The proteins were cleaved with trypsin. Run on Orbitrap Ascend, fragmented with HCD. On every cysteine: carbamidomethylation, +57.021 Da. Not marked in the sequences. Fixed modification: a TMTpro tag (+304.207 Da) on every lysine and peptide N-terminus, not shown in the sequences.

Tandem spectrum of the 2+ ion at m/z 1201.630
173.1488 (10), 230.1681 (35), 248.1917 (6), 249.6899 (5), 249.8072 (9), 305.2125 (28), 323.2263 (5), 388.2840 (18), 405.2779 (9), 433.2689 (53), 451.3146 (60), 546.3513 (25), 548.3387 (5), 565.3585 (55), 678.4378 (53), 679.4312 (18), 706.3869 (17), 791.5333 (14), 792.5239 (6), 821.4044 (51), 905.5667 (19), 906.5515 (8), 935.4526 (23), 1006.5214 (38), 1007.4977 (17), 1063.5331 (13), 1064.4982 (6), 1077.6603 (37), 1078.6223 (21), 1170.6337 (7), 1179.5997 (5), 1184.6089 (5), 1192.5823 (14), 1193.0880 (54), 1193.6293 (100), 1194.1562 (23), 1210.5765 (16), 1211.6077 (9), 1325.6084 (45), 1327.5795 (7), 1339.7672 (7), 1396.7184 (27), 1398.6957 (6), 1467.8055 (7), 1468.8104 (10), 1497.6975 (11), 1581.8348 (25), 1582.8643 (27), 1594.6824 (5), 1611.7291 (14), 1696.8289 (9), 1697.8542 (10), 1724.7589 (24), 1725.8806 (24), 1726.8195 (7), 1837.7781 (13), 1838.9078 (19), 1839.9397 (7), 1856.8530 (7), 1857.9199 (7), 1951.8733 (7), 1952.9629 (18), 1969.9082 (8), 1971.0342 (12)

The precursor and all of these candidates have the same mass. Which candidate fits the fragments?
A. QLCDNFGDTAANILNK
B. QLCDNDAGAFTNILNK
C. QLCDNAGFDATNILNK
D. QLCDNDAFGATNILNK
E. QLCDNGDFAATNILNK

C (QLCDNAGFDATNILNK).

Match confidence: high
Peak identities: 451.3146 [y1]; 565.3585 [y2]; 678.4378 [y3]; 433.2689 [b1]; 821.4044 [b4]; 1325.6084 [b9]; 1077.6603 [y7]; 305.2125 [cleaved tag]; 1581.8348 [y12]; 546.3513 [b2]; 935.4526 [b5]; 905.5667 [y5]; 1838.9078 [y14-H2O]; 1952.9629 [y15-NH3]; 706.3869 [b3]; 1210.5765 [b8]; 1611.7291 [b12]; 791.5333 [y4]; 1192.5823 [b8-H2O]; 1063.5331 [b7]; 1497.6975 [b11]; 1468.8104 [y11 iso1]; 405.2779 [a1]; 1339.7672 [y9]; 1467.8055 [y11]; 1594.6824 [b12-NH3]; 548.3387 [y2-NH3]